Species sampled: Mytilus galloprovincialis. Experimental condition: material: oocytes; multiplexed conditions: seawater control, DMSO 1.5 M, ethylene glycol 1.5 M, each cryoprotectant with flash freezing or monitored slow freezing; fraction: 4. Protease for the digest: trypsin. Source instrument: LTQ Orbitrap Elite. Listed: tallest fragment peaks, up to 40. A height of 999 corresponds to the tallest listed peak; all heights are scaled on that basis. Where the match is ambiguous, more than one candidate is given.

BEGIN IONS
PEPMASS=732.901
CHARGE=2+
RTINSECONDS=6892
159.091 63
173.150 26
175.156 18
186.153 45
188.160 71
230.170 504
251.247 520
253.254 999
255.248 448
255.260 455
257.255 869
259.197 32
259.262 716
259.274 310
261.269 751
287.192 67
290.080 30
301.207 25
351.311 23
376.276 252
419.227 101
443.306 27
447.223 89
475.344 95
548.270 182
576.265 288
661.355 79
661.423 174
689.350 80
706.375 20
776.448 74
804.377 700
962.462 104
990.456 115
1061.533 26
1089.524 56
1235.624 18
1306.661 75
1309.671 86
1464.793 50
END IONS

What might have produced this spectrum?
[+229.1629]-GC[+57.0215]EIDWVK[+229.1629] - confident

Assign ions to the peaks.
376.276 y1 +K[+229.1629], 475.344 y2 +V, 661.423 y3 +W, 776.448 y4 +D, 287.192 b1 +[+229.1629]-G, 447.223 b2 +C[+57.0215], 576.265 b3 +E, 689.350 b4 +I, 804.377 b5 +D, 990.456 b6 +W, 1089.524 b7 +V, 259.197 a1, 419.227 a2, 548.270 a3, 661.355 a4, 962.462 a6, 1061.533 a7, 1464.793 precursor, 159.091 Imm-W, 230.170 cleaved tag

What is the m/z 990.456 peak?
The annotation at m/z 990.456 is b6, which stands for the first 6 residues (GCEIDW), charge 1+.

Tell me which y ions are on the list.
y1, y2, y3 and y4.

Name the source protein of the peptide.
Nucleosome assembly protein 1-like 1 (MGAL_10B091183, A0A8B6DP77), residues 341 to 348; the same sequence is also encoded elsewhere (other genes: 1).

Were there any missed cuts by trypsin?
There are none.